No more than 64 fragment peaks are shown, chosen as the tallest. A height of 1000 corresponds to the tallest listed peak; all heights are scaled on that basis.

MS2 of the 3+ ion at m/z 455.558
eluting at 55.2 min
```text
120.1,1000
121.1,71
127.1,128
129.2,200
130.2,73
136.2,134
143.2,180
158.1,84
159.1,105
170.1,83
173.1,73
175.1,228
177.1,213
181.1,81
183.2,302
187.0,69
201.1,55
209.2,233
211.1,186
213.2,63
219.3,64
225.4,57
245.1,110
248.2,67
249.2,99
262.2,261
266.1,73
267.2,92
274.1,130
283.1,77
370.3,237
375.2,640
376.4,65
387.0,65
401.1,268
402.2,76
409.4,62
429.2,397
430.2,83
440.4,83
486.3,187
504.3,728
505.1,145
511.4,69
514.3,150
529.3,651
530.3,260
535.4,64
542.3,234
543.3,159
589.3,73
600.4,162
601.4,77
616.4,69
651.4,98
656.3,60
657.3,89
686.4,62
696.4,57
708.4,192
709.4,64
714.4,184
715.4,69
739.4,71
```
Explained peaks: y1 at 175.1, y2 at 262.2, y3 at 375.2, y4 at 504.3, y5 at 651.4, y6 at 708.4, b2 at 209.2, b3 at 266.1, b4 at 429.2, b5 at 542.3, b6 at 657.3, b7 at 714.4, y1-17 at 158.1, y2-17 at 245.1, y4-18 at 486.3, b3-18 at 248.2, a2 at 181.1, a5 at 514.3, F immonium at 120.1, Y immonium at 136.2, y3 13C at 376.4, b4 13C at 430.2, y4 13C at 505.1, y6 13C at 709.4, b7 13C at 715.4
Proposed peptides: {"HAGYLDGFELSR": 0.99}
PTMs: none; Formula: C61H89N17O19; Intensity explained: 53%; Bond coverage: 10 of 11; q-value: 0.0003; Species: Methylorubrum extorquens; Measured neutral mass: 1363.652 Da

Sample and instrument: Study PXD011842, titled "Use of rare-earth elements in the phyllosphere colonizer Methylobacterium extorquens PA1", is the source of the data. Sample: Methylorubrum extorquens PA1. The sample: strain: PA1; material: bacterial cells. Cleaved with trypsin. Instrument used: Orbitrap Fusion. Fragmentation used: HCD. MS2 resolution: low (0.5 m/z tolerance).